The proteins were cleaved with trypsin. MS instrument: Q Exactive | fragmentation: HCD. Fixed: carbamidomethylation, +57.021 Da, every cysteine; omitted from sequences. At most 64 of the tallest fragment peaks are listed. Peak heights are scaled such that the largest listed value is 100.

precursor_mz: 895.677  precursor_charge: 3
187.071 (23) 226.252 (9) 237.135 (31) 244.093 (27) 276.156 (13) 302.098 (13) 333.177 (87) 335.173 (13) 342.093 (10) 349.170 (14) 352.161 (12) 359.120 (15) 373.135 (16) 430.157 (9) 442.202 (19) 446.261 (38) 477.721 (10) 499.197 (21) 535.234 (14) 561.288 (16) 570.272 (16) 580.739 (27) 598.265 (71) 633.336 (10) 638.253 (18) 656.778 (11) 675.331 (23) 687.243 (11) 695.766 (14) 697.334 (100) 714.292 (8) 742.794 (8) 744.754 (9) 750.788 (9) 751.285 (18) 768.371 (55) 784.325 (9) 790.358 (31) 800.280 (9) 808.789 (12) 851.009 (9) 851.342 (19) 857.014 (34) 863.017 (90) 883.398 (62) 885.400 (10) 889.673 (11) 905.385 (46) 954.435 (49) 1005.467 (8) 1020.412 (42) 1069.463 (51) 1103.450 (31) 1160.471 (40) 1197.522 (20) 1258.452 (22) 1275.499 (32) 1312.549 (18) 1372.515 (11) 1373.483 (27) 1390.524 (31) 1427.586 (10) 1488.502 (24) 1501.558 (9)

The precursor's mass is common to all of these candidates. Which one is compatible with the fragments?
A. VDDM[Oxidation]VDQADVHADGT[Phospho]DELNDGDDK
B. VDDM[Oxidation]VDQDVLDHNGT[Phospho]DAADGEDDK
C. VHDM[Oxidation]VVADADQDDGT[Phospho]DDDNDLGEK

It's C: VHDM[Oxidation]VVADADQDDGT[Phospho]DDDNDLGEK.

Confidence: 99%
Fragment matches: y2 276.156, y3 333.177, y4 446.261, y5 561.288, y6 675.331, y7 790.358, y8 905.385, y9 1020.412, y11 1258.452, y12 1373.483, y12^2 687.243, y13 1488.502, y13^2 744.754, y14^2 808.789, b2 237.135, b3 352.161, b4 499.197, b5 598.265, b6 697.334, b6^2 349.170, b7 768.371, b8 883.398, b8^2 442.202, b9 954.435, b9^2 477.721, b10 1069.463, b10^2 535.234, b11 1197.522, b12 1312.549, b12^2 656.778, b13 1427.586, b13^2 714.292, b14^2 742.794, y10-H3PO4 1103.450, y11-H3PO4 1160.471, y11-H3PO4^2 580.739, y12-H3PO4 1275.499, y12-H3PO4^2 638.253, y13-H3PO4 1390.524, y13-H3PO4^2 695.766, b6-CH4SO 633.336, b10-CH4SO 1005.467, b15-H3PO4^2 784.325, a5 570.272, parent-H3PO4^3 863.017, parent-H2O^3 889.673, internal-AD 187.071, internal-DQ 244.093, internal-DAD 302.098, internal-DQD 359.120, internal-ADAD 373.135, internal-DADQ 430.157